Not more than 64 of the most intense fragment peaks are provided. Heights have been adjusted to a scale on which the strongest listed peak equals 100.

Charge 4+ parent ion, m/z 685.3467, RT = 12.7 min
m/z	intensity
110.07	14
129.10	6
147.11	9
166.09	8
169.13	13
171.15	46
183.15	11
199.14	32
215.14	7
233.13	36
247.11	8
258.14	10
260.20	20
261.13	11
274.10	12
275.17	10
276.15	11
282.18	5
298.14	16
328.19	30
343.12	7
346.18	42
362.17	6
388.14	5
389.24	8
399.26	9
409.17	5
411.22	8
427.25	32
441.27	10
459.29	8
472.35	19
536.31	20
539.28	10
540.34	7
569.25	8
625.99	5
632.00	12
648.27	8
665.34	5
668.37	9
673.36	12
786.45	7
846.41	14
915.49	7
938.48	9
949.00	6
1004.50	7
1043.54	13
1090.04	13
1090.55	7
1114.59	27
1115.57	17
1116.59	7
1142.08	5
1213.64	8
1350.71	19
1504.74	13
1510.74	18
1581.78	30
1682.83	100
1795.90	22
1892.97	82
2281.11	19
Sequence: VVM[Oxidation]ITGDNPLTAC[Carbamidomethyl]HVAQELHFIEK
How sure: confident, 99%
Modified residues: oxidation on M3 and carbamidomethylation on C13 | Elemental formula: C120H192N32O37S2 | Calculated monoisotopic mass: 2737.3568 Da | Explained intensity: 69% | Cleavages seen: 19 of 23 | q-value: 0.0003 | Observed mass: 2737.358 Da
Annotation: {"y14": 1682.83, "y16": 1892.97, "a2": 171.15, "b3": 346.18, "internal M[Oxidation]I-CO": 233.13, "b2": 199.14, "y5-H2O 2+": 328.19, "y13": 1581.78, "y9": 1114.59, "y15": 1795.90, "y4": 536.31, "y11": 1350.71, "y12": 1510.74, "imm(H)": 110.07, "b8": 846.41, "y8": 1043.54, "y19 2+": 1090.04, "y5": 673.36, "internal TGD": 274.10, "internal M[Oxidation]I": 261.13, "y2": 276.15, "y2-H2O": 258.14, "y1": 147.11, "y16-NH3 2+": 938.48, "y3": 389.24, "y10": 1213.64, "internal VM[Oxidation]": 247.11, "internal IT": 215.14, "y6": 786.45, "y7": 915.49, "internal M[Oxidation]IT": 362.17, "y1-H2O": 129.10, "b3-CH4SO": 282.18, "internal TGDN": 388.14}

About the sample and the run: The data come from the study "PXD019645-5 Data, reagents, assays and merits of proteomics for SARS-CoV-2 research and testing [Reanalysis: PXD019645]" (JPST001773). Digested with trypsin. For these measurements the instrument was Orbitrap Fusion Lumos.